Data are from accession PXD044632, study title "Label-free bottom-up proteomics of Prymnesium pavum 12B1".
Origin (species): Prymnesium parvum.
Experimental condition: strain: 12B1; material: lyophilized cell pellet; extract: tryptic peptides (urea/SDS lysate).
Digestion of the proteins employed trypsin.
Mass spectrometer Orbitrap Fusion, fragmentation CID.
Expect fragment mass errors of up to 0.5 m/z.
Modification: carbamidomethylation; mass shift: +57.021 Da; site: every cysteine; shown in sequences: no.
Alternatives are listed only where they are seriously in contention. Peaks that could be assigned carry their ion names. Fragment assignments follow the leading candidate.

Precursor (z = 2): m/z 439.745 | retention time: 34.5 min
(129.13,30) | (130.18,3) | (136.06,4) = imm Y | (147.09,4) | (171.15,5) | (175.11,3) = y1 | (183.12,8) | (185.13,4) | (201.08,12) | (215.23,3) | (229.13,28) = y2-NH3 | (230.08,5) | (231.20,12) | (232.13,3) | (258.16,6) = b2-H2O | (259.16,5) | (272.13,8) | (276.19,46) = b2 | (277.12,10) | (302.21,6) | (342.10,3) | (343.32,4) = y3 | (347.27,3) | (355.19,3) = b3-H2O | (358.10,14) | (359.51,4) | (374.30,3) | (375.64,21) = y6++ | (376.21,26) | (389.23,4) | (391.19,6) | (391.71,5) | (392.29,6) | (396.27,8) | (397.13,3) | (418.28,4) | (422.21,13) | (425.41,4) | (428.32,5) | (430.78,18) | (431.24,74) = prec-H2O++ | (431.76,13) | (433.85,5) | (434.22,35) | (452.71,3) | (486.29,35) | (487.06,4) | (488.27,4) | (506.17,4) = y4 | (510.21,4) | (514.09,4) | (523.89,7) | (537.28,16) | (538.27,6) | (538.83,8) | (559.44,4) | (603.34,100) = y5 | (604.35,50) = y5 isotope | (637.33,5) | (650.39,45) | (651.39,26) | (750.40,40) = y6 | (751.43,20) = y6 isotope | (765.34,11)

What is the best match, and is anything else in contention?
KFPYPAR
Match confidence: probable

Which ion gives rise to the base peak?
m/z 603.34 represents y5, namely the last 5 residues (PYPAR), charge 1+.

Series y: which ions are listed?
y1, y3, y4, y5 and y6.

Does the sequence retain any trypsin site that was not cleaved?
Cleavage was missed after K1, for a total of 1.

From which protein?
plastoquinol--plastocyanin reductase (AB1Y20_010251, A0AB34K3G1), residues 108 to 114.